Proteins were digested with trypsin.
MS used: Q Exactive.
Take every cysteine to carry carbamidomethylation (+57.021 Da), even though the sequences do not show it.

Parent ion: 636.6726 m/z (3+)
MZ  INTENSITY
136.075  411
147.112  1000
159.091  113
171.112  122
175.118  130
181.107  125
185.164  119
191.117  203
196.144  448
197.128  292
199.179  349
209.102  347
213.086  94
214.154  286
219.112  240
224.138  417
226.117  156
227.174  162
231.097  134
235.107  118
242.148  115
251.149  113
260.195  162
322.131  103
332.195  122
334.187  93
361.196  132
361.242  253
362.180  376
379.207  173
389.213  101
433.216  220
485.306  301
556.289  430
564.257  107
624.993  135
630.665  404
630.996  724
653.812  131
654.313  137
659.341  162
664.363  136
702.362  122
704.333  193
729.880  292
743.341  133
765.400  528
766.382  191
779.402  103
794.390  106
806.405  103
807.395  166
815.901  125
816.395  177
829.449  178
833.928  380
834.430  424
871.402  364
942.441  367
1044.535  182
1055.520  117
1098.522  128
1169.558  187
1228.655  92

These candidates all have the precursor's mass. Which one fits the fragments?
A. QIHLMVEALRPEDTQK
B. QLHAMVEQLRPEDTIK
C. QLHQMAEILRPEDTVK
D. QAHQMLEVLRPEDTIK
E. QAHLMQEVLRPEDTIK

It's B: QLHAMVEQLRPEDTIK.

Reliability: 99%
Ions assigned:
  147.112 y1
  260.195 y2
  361.242 y3
  702.362 y6
  1228.655 y10
  664.363 y11^2
  729.880 y12^2
  765.400 y13^2
  833.928 y14^2
  556.289 y14^3
  242.148 b2
  379.207 b3
  224.138 b2-H2O
  361.196 b3-H2O
  362.180 b3-NH3
  433.216 b4-NH3
  564.257 b5-NH3
  815.901 b14-H2O^2
  816.395 b14-NH3^2
  214.154 a2
  630.665 p-H2O^3
  630.996 p-NH3^3
  181.107 int. HA-CO
  209.102 int. HA
  251.149 int. LH
  834.430 y14^2 isotope